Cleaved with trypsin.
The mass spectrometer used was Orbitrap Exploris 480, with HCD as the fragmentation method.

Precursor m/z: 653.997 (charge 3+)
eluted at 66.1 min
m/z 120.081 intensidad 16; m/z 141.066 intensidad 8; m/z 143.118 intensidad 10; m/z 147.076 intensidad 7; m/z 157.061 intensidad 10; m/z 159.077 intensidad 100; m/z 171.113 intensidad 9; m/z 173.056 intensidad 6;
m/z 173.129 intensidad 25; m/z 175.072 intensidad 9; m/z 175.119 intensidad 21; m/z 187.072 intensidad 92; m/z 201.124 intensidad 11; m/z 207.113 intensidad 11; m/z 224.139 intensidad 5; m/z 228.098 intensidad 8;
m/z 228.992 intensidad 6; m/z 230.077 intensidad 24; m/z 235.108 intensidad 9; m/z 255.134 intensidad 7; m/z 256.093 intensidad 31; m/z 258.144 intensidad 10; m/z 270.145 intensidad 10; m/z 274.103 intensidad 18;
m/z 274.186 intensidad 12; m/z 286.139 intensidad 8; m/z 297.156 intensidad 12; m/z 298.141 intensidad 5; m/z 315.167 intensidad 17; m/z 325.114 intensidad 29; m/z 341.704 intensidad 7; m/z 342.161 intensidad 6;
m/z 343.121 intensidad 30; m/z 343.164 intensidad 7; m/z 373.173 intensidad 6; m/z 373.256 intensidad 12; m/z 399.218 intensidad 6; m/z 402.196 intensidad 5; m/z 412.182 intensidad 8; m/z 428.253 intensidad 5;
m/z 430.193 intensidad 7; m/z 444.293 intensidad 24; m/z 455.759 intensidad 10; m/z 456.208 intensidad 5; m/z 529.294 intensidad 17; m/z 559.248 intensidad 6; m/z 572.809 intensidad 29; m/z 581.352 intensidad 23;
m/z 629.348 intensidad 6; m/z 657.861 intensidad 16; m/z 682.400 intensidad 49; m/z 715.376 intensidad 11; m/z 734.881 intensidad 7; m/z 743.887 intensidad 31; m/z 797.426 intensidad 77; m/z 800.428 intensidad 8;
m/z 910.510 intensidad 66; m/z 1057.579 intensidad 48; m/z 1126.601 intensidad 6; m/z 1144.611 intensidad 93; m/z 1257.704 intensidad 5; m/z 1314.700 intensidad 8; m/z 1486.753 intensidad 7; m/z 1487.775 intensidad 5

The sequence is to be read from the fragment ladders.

Neutral precursor mass: 1958.969 Da, from m/z 653.997 at charge 3+.

y series, C-terminal residue first, counted from water plus a proton (19.018):
y1 175.119: +156.101 = R
y2 274.186: +99.067 = V
y3 373.256: +99.070 = V
y4 444.293: +71.037 = A
y5 581.352: +137.059 = H
y6 682.400: +101.048 = T
y7 797.426: +115.026 = D
y8 910.510: +113.084 = L/I
y9 1057.579: +147.069 = F
y10 1144.611: +87.032 = S
y11 1257.704: +113.093 = L/I
Difference between MH+ and the last y ion: 702.27 = a gap, not read here

b series (read from the N-terminus; start 1.007, a proton):
b 187.072: +186.065 = perhaps W, or A + D, or E + G (order unknown)
b 274.103: +87.031 = S

The complement of y 1257.704 lies 429.18 from b 274.103: a gap, not read here

Putting the steps together: [gap 186.065]S[gap 429.18]LSFLDTHAVVR. This is not a full sequence. Each L may be isoleucine.

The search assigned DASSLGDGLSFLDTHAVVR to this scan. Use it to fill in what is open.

- DA: calculated 186.064, observed 186.065
- SLGDG: calculated 429.186, observed 429.18
Calculated mass 1958.970 Da; observed 1958.969 Da.

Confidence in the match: 0.99
Explained peaks: 120.081 -> immonium F, 143.118 -> internal-LG-CO, 147.076 -> internal-SS-CO, 157.061 -> internal-SS-H2O, 159.077 -> a2, 171.113 -> internal-LG, 173.056 -> internal-GD, 173.129 -> internal-SL-CO, 175.072 -> internal-SS, 175.119 -> y1, 187.072 -> b2, 201.124 -> internal-SL, 207.113 -> internal-SF-CO, 230.077 -> internal-GDG, 235.108 -> internal-SF, 256.093 -> b3-H2O, 258.144 -> internal-SLG, 274.103 -> b3, 274.186 -> y2, 286.139 -> internal-LGD, 341.704 -> y6++, 343.121 -> b4-H2O, 373.173 -> internal-SLGD, 373.256 -> y3, 399.218 -> y7++, 444.293 -> y4, 455.759 -> y8++, 456.208 -> b5-H2O, 529.294 -> y9++, 572.809 -> y10++, 581.352 -> y5, 629.348 -> y11++, 657.861 -> y12++, 682.400 -> y6, 715.376 -> y13++, 734.881 -> y14-H2O++, 743.887 -> y14++, 797.426 -> y7, 800.428 -> y15++, 910.510 -> y8, 1057.579 -> y9, 1126.601 -> y10-H2O, 1144.611 -> y10, 1257.704 -> y11, 1486.753 -> y14